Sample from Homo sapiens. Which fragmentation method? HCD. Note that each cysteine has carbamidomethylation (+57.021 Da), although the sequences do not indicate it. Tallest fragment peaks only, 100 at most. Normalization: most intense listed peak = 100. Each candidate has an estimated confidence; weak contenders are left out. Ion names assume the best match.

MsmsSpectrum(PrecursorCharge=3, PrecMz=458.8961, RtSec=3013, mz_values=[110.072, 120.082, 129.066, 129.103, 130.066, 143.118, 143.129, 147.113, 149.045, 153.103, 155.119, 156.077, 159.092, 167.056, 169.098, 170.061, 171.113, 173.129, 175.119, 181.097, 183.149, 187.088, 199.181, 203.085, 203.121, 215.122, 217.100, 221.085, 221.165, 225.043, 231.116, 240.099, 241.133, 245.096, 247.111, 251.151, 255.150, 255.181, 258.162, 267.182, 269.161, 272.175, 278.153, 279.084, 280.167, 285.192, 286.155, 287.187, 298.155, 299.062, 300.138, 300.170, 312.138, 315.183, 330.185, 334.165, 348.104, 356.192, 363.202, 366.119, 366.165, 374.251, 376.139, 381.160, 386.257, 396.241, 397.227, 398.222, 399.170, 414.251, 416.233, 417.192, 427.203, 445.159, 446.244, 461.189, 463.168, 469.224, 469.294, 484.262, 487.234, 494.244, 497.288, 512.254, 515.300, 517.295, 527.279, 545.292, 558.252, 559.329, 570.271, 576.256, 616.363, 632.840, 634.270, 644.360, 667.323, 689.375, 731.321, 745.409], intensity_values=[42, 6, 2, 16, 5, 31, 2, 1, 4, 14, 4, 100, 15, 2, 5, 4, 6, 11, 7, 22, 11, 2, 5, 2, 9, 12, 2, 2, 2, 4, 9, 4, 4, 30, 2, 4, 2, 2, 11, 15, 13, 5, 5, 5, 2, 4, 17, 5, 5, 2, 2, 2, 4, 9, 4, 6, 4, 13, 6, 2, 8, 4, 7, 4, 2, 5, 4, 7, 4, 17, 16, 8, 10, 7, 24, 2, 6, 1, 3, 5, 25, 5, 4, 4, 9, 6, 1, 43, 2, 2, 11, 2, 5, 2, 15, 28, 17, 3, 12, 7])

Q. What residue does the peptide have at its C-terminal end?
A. H, that is, histidine.

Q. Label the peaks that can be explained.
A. 156.077 y1 +H | 269.161 y2 +L | 356.192 y3 +S | 487.234 y4 +M | 634.270 y5 +M[Oxidation] | 731.321 y6 +P | 366.165 y6^2 | 315.183 b2 +KW | 414.251 b3 +V | 545.292 b4 +M | 644.360 b5 +V | 251.151 y2-H2O | 469.224 y4-H2O | 570.271 y5-CH4SO | 667.323 y6-CH4SO | 334.165 y6-CH4SO^2 | 298.155 b2-NH3 | 396.241 b3-H2O | 397.227 b3-NH3 | 527.279 b4-H2O | 287.187 a2 | 386.257 a3 | 517.295 a4 | 616.363 a5 | 203.121 VM-CO internal | 217.100 PM[Oxidation]-CO internal | 231.116 VM internal | 245.096 PM[Oxidation] internal | 258.162 WV-CO internal | 279.084 M[Oxidation]M internal | 286.155 WV internal | 330.185 VMV internal | 376.139 PM[Oxidation]M internal | 463.168 PM[Oxidation]MS internal | 576.256 PM[Oxidation]MSL internal | 110.072 imm H | 159.092 imm W

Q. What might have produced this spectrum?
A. KWVMVPM[Oxidation]MSLH
Confidence in the match: 0.98

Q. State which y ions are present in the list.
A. y1, y2, y3, y4, y5 and y6.